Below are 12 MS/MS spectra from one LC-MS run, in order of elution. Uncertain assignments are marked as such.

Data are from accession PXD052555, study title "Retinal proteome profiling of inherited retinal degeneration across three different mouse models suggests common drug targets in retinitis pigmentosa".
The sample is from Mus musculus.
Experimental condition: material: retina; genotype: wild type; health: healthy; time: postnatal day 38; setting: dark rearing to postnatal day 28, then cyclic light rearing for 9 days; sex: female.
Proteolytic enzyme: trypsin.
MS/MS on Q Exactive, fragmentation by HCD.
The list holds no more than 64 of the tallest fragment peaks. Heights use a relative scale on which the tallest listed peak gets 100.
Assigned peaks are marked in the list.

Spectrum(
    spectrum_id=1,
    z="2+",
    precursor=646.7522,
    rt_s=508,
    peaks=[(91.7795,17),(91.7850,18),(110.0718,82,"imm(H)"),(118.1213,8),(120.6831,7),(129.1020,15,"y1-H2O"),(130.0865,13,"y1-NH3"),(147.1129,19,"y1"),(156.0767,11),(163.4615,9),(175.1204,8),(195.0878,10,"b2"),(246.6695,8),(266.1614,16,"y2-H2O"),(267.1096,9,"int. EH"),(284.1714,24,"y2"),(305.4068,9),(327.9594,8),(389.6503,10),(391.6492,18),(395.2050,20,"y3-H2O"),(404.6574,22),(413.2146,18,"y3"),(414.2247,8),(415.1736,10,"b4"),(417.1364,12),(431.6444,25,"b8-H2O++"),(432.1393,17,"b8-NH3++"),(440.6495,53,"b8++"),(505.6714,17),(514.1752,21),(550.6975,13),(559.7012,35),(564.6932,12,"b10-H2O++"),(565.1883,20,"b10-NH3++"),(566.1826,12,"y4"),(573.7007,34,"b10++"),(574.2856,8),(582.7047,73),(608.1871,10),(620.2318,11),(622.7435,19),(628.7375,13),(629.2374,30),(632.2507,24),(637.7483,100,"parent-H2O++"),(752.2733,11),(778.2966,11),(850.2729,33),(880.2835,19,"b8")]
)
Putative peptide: HGGYQPSDEHK + a calcium ion in place of two protons (+37.947 Da) (site open)
ID confidence: 0.90

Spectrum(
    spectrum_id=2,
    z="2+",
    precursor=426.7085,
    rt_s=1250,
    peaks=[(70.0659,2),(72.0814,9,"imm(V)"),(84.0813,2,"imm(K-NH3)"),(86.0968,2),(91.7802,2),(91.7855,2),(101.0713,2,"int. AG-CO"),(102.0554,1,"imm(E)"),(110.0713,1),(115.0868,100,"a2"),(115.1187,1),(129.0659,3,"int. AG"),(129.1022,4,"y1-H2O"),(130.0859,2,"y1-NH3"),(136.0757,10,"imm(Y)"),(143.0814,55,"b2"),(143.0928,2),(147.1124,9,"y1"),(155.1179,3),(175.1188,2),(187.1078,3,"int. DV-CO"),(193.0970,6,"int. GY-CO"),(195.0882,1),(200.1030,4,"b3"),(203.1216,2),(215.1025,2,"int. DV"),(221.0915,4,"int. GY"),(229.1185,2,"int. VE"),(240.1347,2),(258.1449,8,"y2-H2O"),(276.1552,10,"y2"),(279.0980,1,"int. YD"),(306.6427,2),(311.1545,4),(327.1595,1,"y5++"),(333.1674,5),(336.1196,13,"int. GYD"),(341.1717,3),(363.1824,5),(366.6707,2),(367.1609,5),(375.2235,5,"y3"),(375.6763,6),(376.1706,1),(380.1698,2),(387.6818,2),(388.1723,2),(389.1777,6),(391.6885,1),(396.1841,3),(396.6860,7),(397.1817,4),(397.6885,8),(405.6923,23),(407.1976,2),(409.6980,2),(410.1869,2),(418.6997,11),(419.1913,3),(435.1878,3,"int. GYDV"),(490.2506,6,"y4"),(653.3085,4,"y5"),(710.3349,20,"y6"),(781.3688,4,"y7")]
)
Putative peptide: AAGYDVEK
ID confidence: 0.99
Mods: none
Error: -0.1 ppm
Bond coverage: 7 of 7

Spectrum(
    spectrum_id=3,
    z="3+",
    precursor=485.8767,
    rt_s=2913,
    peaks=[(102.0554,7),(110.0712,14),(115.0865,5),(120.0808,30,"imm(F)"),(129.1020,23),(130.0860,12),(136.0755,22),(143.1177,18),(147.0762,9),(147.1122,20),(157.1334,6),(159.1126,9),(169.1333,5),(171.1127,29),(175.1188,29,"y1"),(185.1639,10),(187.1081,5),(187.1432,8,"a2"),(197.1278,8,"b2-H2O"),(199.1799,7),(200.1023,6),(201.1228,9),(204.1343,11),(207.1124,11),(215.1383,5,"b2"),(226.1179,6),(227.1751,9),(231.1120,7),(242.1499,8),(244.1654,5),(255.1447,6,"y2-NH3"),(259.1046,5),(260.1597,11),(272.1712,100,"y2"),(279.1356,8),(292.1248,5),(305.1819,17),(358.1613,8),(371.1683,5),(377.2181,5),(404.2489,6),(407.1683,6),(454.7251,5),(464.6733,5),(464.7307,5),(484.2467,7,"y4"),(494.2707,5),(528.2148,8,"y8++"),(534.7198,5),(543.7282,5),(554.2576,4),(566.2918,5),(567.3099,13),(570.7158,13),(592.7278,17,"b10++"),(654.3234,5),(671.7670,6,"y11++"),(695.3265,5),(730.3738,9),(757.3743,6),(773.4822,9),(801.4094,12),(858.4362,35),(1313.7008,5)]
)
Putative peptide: LTADFRDDPDPR with a calcium ion in place of two protons (+37.947 Da) (unlocalised)
ID confidence: 0.90

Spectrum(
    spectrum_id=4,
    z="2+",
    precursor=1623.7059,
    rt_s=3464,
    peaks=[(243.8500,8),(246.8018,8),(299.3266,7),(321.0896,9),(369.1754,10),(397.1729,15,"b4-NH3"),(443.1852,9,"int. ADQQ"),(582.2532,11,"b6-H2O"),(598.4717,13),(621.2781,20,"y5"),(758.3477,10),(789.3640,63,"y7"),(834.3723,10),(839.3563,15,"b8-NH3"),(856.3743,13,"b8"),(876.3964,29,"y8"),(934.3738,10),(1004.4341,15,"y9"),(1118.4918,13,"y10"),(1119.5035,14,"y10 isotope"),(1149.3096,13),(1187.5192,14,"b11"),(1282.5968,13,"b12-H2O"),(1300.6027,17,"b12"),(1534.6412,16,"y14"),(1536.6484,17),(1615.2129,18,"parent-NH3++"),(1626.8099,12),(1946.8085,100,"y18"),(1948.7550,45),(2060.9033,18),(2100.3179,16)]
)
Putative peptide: QADVADQQTTELPAEN(+0.98)GETENQSPASEEEK
ID confidence: 0.90
Mods: deamidation on N16
Error: +0.1 ppm
Bond coverage: 9 of 29

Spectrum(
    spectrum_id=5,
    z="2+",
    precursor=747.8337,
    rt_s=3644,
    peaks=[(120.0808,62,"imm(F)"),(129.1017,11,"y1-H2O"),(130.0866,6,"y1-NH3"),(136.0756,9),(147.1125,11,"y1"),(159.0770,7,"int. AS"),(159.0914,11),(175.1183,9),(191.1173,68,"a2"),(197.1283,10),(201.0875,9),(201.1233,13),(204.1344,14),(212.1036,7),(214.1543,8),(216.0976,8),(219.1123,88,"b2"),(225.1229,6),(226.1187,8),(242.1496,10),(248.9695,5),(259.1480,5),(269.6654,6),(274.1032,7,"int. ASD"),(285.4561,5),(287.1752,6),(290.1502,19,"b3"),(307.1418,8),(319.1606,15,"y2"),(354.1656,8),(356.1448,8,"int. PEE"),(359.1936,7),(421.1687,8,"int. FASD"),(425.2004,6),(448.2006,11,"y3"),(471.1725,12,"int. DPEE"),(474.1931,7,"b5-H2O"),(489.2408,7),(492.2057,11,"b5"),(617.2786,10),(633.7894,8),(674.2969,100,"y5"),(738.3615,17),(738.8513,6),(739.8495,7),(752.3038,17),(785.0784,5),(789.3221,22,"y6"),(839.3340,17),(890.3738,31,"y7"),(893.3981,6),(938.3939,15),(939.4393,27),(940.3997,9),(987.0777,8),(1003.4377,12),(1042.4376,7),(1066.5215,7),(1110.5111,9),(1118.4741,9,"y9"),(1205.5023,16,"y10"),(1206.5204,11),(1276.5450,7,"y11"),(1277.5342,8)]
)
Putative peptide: AFASDITDPEED(+57.02)K
ID confidence: 0.70

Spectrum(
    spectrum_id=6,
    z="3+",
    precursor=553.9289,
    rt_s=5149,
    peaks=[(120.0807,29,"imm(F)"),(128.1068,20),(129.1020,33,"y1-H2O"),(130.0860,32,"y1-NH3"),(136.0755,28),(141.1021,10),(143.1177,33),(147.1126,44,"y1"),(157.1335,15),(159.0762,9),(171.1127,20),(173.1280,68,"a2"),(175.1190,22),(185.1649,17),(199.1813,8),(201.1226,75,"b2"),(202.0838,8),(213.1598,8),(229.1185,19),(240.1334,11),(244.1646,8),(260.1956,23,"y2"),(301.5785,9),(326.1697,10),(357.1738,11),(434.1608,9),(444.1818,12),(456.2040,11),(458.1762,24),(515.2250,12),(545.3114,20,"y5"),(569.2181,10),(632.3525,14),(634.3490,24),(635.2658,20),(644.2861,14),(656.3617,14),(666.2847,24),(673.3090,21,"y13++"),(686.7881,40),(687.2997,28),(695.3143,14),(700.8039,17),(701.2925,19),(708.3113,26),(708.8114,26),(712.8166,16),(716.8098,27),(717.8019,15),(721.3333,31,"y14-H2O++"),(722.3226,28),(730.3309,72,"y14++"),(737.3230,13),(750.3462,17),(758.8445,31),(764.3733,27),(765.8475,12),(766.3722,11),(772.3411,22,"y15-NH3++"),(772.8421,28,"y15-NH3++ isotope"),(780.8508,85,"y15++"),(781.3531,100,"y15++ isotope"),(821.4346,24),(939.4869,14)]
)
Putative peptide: VTNGAFTGEISPGMIK plus a calcium ion in place of two protons (+37.947 Da), site not determined
ID confidence: 0.40

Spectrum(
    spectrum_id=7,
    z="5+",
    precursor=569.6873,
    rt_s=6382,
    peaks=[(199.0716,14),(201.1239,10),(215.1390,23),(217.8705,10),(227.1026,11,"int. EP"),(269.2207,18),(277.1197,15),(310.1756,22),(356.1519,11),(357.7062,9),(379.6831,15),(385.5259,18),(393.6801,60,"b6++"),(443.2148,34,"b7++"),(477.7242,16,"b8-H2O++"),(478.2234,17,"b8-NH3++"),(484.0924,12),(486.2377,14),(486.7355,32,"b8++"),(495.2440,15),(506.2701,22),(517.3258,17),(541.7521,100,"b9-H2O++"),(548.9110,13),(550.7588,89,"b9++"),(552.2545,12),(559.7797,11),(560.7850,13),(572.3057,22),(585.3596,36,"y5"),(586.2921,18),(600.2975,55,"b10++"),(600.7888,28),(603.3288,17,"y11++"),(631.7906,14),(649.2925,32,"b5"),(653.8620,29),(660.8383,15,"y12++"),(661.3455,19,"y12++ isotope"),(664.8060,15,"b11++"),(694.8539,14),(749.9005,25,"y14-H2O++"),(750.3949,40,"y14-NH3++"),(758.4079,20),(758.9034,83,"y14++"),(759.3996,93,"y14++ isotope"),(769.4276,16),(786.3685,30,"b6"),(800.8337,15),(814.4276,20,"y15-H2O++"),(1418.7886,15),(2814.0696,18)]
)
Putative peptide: RDYVDHVSQVEPVDGVVLVDPELVK plus a calcium ion in place of two protons (+37.947 Da), site not determined
ID confidence: 0.40

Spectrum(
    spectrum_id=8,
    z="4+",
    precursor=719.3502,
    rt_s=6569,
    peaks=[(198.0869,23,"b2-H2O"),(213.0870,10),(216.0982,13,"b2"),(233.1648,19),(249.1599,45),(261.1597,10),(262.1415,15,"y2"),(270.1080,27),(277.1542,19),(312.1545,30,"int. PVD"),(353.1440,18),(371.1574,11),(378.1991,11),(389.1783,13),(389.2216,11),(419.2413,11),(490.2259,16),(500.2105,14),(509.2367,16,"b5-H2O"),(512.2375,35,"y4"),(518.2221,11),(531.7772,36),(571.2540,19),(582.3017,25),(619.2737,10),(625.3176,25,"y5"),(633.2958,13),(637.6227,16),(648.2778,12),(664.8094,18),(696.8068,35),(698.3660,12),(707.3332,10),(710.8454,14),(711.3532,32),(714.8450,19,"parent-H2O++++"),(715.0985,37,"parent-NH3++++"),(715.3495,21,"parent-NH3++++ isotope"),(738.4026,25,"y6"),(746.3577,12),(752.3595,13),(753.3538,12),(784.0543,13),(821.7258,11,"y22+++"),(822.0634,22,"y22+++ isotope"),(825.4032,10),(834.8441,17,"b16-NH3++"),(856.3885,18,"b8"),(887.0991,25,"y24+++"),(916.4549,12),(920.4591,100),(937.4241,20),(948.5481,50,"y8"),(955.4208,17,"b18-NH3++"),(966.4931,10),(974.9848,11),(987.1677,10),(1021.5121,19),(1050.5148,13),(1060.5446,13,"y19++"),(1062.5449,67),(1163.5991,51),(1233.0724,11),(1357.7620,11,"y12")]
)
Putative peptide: QSPVDIDTATAQHDPALQPLLISYDK plus a potassium ion in place of a proton (+37.956 Da), site not determined
ID confidence: 0.40

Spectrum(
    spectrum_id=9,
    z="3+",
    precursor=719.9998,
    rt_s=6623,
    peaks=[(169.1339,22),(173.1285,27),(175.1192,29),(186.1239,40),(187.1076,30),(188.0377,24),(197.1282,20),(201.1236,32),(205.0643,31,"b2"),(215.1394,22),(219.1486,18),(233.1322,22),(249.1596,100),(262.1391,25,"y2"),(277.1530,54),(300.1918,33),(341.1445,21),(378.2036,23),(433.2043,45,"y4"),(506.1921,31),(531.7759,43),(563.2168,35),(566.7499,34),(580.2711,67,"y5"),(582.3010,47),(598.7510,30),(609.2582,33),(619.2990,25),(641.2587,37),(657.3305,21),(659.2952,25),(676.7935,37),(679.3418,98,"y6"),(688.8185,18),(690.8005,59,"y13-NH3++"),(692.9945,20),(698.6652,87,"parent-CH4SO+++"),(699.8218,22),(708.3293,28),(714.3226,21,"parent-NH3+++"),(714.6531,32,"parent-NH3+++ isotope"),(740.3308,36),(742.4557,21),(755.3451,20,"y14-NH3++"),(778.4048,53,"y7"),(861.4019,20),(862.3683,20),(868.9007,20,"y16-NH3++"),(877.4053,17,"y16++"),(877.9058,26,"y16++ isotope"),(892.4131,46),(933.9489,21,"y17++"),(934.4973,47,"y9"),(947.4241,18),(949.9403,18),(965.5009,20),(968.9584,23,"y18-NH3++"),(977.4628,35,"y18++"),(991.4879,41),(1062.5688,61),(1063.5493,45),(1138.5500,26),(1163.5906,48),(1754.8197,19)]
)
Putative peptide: GM(+15.99)SLNLEPDNVGVVVFGNDK, carrying a potassium ion in place of a proton (+37.956 Da) at an undetermined site
ID confidence: 0.40

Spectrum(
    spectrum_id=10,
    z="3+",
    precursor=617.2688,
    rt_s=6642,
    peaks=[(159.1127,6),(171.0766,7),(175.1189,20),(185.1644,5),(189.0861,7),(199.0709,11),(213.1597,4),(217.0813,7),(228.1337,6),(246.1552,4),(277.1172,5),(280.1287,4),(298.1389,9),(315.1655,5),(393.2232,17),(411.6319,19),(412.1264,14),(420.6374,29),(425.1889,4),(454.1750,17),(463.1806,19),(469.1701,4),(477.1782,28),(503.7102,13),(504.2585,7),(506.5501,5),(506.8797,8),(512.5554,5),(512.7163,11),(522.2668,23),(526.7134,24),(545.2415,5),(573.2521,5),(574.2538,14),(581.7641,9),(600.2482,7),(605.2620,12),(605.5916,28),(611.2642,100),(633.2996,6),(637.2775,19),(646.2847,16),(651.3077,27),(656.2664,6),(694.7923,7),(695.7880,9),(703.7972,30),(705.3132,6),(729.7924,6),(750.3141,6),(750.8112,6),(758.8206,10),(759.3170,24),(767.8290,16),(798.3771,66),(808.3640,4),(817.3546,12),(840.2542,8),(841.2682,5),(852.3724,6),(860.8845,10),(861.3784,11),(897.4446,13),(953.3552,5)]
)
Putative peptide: unidentified

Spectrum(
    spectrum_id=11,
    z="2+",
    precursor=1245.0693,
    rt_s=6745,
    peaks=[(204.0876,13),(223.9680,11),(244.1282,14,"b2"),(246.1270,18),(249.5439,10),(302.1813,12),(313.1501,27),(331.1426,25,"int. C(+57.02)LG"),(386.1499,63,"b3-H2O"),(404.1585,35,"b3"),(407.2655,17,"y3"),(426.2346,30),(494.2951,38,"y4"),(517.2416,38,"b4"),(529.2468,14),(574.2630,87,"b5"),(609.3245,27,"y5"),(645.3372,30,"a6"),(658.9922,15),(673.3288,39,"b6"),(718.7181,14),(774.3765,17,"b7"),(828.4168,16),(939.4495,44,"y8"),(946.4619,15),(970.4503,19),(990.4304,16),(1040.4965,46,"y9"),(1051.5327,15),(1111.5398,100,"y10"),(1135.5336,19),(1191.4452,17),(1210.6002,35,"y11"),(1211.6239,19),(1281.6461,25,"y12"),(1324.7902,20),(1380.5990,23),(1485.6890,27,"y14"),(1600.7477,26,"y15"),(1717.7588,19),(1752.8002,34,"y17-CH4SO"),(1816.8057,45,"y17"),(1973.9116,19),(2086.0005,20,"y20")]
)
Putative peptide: (+57.02)-VSC(+57.02)LGVTDDGM(+15.99)AVATGSWDSFLK
ID confidence: 0.75

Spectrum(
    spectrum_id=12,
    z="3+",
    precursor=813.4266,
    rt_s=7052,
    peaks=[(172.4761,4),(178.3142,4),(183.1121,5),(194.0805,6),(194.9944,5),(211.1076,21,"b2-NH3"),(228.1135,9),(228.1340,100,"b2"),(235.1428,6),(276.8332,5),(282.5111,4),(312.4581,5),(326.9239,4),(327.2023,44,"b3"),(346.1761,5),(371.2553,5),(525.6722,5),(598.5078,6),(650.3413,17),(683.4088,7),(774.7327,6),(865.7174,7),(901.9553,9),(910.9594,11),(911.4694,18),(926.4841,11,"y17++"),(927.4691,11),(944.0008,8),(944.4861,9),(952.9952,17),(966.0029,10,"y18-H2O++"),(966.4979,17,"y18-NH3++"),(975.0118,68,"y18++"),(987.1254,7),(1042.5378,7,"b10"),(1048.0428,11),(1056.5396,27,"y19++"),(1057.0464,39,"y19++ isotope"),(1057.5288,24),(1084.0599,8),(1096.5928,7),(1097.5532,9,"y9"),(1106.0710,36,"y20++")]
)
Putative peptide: VQVYPPVGAMSVLTQLQESLLK with a calcium ion in place of two protons (+37.947 Da); the site is not settled
ID confidence: 0.40